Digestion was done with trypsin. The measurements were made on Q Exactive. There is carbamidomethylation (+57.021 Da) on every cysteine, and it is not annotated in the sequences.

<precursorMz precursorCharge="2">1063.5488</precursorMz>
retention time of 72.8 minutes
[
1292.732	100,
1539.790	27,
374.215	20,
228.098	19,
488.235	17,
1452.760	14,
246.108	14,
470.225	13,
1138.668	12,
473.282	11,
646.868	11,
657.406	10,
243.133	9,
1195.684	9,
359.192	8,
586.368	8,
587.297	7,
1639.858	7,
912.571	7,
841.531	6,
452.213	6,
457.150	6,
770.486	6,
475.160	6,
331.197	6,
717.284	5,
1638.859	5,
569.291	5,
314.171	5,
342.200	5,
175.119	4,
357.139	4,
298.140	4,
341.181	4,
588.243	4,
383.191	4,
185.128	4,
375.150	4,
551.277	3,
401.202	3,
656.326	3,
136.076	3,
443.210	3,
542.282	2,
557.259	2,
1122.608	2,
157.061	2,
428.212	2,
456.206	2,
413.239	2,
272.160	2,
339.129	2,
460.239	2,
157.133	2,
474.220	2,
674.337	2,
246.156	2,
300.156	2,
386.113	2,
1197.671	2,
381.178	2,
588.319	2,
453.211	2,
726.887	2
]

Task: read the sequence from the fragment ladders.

Precursor (2+) at m/z 1063.5488: neutral mass 2125.083 Da.

y series, reading in from the C-terminus, initial value water plus a proton (19.018):
y1 175.119: +156.101 = R
y2 246.156: +71.037 = A
y 374.215: +128.059 = a gap consistent with Q, or A + G
y 473.282: +99.067 = V
y 586.368: +113.086 = L/I
y 657.406: +71.038 = A
y 770.486: +113.080 = L/I
y 841.531: +71.045 = A
y 912.571: +71.040 = A
y 1138.668: +226.097 = a gap consistent with E + P
y 1195.684: +57.016 = G
y 1292.732: +97.048 = P
y 1452.760: +160.028 = C(+57.02)
y 1539.790: +87.030 = S
y 1638.859: +99.069 = V
Delta (MH+ - last y): 487.23 = unidentified residues

b ladder (N-terminus first), start = proton (1.007):
b 246.108: +245.101 = a gap consistent with M + N
b 359.192: +113.084 = L/I
b 488.235: +129.043 = E
b 587.297: +99.062 = V
b 674.337: +87.040 = S

These singly charged ions give only part of the sequence: [245.101 Da]LEVSCPG[226.097 Da]AALALV[128.059 Da]AR. I and L are not distinguished.

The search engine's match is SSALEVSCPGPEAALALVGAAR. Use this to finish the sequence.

245.101: SSA, 245.101 by calculation
226.097: PE, 226.095 by calculation
128.059: GA, 128.059 by calculation
Total: 2125.084 Da calculated, 2125.083 Da from the precursor.

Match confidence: almost certain, 99%
Annotated peaks: 157.061 is b2-H2O+; 157.133 is int AL-CO; 175.119 is y1+; 185.128 is int AL; 228.098 is b3-H2O+; 243.133 is int LE; 246.108 is b3+; 246.156 is y2+; 272.160 is int SAL; 298.140 is int PEA; 314.171 is int ALE; 331.197 is a4+; 341.181 is b4-H2O+; 342.200 is int LEV; 359.192 is b4+; 374.215 is y4+; 381.178 is int PGPE; 401.202 is int SALE; 413.239 is int ALEV; 452.213 is int PGPEA; 453.211 is int PGPEA 13C; 460.239 is a5+; 470.225 is b5-H2O+; 473.282 is y5+; 488.235 is b5+; 569.291 is b6-H2O+; 586.368 is y6+; 587.297 is b6+; 646.868 is y14++; 656.326 is b7-H2O+; 657.406 is y7+; 674.337 is b7+; 726.887 is y15++; 770.486 is y8+; 841.531 is y9+; 912.571 is y10+; 1138.668 is y12+; 1195.684 is y13+; 1292.732 is y14+; 1452.760 is y15+; 1539.790 is y16+; 1638.859 is y17+; 1639.858 is y17+ 13C